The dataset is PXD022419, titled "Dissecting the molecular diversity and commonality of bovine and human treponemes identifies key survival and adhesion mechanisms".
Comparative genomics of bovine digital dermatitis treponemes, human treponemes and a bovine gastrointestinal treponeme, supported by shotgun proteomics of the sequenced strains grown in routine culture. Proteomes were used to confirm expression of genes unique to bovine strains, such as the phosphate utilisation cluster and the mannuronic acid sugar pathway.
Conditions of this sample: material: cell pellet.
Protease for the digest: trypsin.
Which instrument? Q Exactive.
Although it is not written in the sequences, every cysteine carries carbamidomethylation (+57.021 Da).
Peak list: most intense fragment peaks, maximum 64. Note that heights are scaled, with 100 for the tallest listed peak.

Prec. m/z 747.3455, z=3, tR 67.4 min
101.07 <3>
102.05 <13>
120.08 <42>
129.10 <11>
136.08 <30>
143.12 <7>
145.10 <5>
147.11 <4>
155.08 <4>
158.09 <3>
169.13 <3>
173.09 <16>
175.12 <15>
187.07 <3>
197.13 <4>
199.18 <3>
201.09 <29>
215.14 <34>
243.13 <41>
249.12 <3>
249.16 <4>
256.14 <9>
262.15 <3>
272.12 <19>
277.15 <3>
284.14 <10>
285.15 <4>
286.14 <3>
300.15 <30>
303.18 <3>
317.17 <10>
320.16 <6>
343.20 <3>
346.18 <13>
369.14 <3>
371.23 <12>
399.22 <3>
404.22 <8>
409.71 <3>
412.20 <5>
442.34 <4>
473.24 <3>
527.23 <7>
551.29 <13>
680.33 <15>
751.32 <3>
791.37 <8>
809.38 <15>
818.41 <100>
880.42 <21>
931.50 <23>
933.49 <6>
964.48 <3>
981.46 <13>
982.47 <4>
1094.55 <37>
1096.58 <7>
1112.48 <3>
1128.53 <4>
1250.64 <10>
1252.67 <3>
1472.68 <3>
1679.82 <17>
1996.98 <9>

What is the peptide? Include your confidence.
- AEAVNPWQDTFTAEEFTQR [99%]

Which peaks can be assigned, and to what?
  120.08 F immonium
  201.09 b2
  880.42 y7
  272.12 b3
  173.09 a2
  680.33 y5
  175.12 y1
  809.38 y6
  551.29 y4
  981.46 y8
  102.05 E immonium
  404.22 y3
  791.37 y6-H2O
  527.23 PWQD internal
  320.16 FTA internal
  412.20 PWQ internal
  285.15 AVN internal
  1128.53 y9
  303.18 y2
  101.07 Q immonium
  158.09 y1-NH3
  1472.68 y12
  1112.48 b10
Probable co-eluting peptide: LEGVYLPVFEGNR, charge 2, m/z 746.89; its peaks: b2 243.13, b3 300.15, y3 346.18, b4 399.22, y7 818.41, y9 1094.55